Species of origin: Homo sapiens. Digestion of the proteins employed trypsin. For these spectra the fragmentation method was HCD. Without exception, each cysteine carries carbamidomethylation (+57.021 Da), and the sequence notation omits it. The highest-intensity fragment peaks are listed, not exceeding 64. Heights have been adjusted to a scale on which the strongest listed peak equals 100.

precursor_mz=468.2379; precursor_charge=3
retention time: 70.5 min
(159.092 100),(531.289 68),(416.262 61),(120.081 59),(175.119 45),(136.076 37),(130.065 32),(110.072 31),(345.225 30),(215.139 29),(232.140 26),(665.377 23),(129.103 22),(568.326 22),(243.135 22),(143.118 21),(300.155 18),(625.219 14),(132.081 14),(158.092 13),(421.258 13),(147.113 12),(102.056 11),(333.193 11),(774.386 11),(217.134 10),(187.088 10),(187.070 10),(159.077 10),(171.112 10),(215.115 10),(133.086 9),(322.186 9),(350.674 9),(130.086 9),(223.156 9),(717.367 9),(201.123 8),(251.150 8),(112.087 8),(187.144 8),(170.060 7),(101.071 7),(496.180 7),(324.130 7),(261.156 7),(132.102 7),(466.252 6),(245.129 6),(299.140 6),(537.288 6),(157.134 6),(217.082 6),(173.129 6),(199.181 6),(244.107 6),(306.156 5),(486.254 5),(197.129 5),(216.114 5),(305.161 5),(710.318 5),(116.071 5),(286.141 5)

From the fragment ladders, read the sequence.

The precursor, m/z 468.2379 with charge state 3+, has neutral mass 1401.692 Da.

The y-ion series, read from the C-terminus, with a start of 19.018 (water plus a proton):
y1 175.119: +156.101 = R
y2 232.140: +57.021 = G
y3 345.225: +113.085 = L/I
y4 416.262: +71.037 = A
y5 531.289: +115.027 = perhaps D
y6 717.367: +186.078 = W
y7 774.386: +57.019 = G
Interval from the last y ion to the full peptide (MH+): 628.31 = a gap (residues unknown)

b ladder, read from the N-terminal end, beginning with a proton (1.007):
b2 243.135: +242.128 = a mass that would fit E + L/I, or K + N
b3 300.155: +57.020 = G

Given the precursor mass, the b ion at 300.155 and the y ion at 774.386 break bonds that are 329.17 apart: a gap (residues unknown)

Combined: [gap 242.128]G[gap 329.17]GW[gap 115.027]ALGR. These steps give only the mass of each gap. Leu and Ile weigh the same, so both are written L.

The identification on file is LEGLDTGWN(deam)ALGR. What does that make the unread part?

- LE: calculated 242.127, observed 242.128
- LDT: calculated 329.159, observed 329.17
- N(deam): calculated 115.027, observed 115.027
Total: 1401.689 Da calculated, 1401.692 Da from the precursor.

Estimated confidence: very strong
Fragment matches:
imm. W 159.09
y(5) 531.29
y(4) 416.26
y(1) 175.12
y(3) 345.23
a(2) 215.14
y(2) 232.14
b(2) 243.14
int GL-CO 143.12
b(3) 300.16
y(1)-NH3 158.09
imm. E 102.06
y(7) 774.39
int EG 187.07
int TG 159.08
int GL 171.11
y(2)-NH3 215.12
y(6)-NH3++ 350.67
y(6) 717.37
imm. R-NH3 112.09
int DT 217.08
int GW 244.11
int GW-CO 216.11
int GLD 286.14